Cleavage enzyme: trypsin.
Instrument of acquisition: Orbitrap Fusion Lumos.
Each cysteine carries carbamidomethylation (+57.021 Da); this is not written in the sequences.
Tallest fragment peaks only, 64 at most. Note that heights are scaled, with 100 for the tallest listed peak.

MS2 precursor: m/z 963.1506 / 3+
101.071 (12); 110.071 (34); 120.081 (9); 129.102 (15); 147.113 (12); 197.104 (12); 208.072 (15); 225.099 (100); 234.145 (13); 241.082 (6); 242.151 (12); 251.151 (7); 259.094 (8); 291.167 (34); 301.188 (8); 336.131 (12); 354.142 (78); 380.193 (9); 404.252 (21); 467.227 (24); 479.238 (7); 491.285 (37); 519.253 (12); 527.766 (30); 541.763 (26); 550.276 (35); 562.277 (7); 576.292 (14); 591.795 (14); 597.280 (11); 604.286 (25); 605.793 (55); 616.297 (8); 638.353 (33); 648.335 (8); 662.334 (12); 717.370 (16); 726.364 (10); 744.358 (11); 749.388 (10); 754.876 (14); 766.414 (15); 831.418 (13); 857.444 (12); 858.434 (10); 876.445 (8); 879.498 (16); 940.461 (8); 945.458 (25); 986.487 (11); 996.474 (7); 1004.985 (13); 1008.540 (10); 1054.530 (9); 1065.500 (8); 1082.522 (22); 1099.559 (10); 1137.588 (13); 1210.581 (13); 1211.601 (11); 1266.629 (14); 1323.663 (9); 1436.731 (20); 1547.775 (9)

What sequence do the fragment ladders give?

Neutral precursor mass: 2886.430 Da, from m/z 963.1506 at charge 3+.

The y ladder begins at 19.018 (water plus a proton) and is read from the C-terminus:
y1 147.113: +128.095 = K
y2 234.145: +87.032 = S
y3 291.167: +57.022 = G
y4 404.252: +113.085 = L/I
y5 491.285: +87.033 = S
y6 638.353: +147.068 = F
y7 766.414: +128.061 = Q
y8 879.498: +113.084 = L/I
y9 1008.540: +129.042 = E
y10 1137.588: +129.048 = E
y11 1266.629: +129.041 = E
y13 1436.731: +170.102 = a gap that could be A + V, or G + L/I
What remains between the final y ion and the whole peptide (MH+)? 1450.71 = an open gap

Series: b; read from: N-terminus; start: a proton (1.007):
b2 225.099: +224.092 = a gap that could be H + S
b3 354.142: +129.043 = E
b4 467.227: +113.085 = L/I
b5 604.286: +137.059 = H
b6 717.370: +113.084 = L/I
b7 831.418: +114.048 = N
b8 945.458: +114.040 = N
b9 1082.522: +137.064 = H
b10 1210.581: +128.059 = Q
b11 1323.663: +113.082 = L/I

b 1323.663 plus y 1436.731 differs from the neutral mass plus two protons by 128.05 = Q

That gives [224.092 Da]ELHLNNHQLQ[170.102 Da]EEELQFSLGSK; these steps do not settle the rest. Any L could be I.

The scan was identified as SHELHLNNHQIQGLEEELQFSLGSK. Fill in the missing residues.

The gap of 224.092 is SH, calculated 224.091.
The gap of 170.102 is GL, calculated 170.106.
Its calculated mass is 2886.426 Da, and the precursor gives 2886.430.

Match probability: 0.99
Fragment ions: 147.113 [y1] | 234.145 [y2] | 291.167 [y3] | 404.252 [y4] | 491.285 [y5] | 638.353 [y6] | 766.414 [y7] | 879.498 [y8] | 1008.540 [y9] | 1137.588 [y10] | 1266.629 [y11] | 1436.731 [y13] | 225.099 [b2] | 354.142 [b3] | 467.227 [b4] | 604.286 [b5] | 717.370 [b6] | 831.418 [b7] | 945.458 [b8] | 1082.522 [b9] | 541.763 [b9(2+)] | 1210.581 [b10] | 605.793 [b10(2+)] | 1323.663 [b11] | 662.334 [b11(2+)] | 726.364 [b12(2+)] | 754.876 [b13(2+)] | 940.461 [b16(2+)] | 1004.985 [b17(2+)] | 129.102 [y1-H2O] | 749.388 [y7-NH3] | 1547.775 [y14-NH3] | 336.131 [b3-H2O] | 1065.500 [b9-NH3] | 597.280 [b10-NH3(2+)] | 996.474 [b17-NH3(2+)] | 197.104 [a2] | 576.292 [a5] | 1054.530 [a9] | 241.082 [internal EE-H2O] | 242.151 [internal QI] | 251.151 [internal LH] | 259.094 [internal EE] | 380.193 [internal HEL] | 479.238 [internal HLNN] | 101.071 [imm. Q] | 110.071 [imm. H] | 120.081 [imm. F]